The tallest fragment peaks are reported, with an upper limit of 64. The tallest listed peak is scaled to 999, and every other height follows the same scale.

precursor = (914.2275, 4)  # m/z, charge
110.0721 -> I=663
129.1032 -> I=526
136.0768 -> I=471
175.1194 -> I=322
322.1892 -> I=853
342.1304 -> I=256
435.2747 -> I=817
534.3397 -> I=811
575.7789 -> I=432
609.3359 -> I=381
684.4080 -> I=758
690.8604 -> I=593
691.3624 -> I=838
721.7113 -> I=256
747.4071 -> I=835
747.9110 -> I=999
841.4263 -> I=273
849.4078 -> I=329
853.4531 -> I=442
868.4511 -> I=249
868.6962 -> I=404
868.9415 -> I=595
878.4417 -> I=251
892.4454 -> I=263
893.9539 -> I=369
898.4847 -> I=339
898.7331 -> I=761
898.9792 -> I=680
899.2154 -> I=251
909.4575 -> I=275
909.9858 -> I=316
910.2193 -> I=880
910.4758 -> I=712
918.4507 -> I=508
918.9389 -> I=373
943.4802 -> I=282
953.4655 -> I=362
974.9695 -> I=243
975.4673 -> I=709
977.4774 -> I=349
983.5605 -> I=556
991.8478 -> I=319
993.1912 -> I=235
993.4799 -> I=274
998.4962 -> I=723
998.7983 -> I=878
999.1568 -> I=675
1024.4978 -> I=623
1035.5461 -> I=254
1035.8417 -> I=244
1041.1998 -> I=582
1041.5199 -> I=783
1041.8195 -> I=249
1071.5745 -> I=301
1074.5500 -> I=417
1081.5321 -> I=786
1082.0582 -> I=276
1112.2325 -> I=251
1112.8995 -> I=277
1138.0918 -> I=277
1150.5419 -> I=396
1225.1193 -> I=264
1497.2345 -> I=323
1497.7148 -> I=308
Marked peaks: 175.1194 (y(1)), 684.4080 (y(6)), 983.5605 (y(9)), 849.4078 (y(15)^2), 974.9695 (y(17)^2), 1024.4978 (y(18)^2), 322.1892 (b(3)), 435.2747 (b(4)), 534.3397 (b(5)), 609.3359 (b(11)^2), 690.8604 (b(12)^2), 747.4071 (b(13)^2), 909.9858 (p-NH3^4), 342.1304 (internal PED), 110.0721 (immonium H), 136.0768 (immonium Y), 691.3624 (b(12)^2 isotope), 747.9110 (b(13)^2 isotope)
Peptide: LAHLVKPEDVDYLIVNHVEM[Oxidation]DHSGELPELVAR
Certainty: high, 90%
Modified residues: oxidation on M20; Elemental formula: C162H257N43O51S; Explained intensity: 35%; Cleavages seen: 12 of 31; Order not shown by the fragments: L1-H3, K6-D11, N16-H17, V18-S23, G24-L26, P27-A31

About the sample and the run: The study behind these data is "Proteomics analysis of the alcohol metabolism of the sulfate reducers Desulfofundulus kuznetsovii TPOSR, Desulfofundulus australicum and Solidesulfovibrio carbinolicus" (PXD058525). The sample: material: cells; genotype: wild type; treatment: electron donor: methanol; dose: 20 mM; medium: sulfate basal medium with cobalt and vitamin B12; time: mid-exponential phase. For digestion, trypsin was used. The measurements used Orbitrap Exploris 480 as the mass spectrometer and HCD for fragmentation.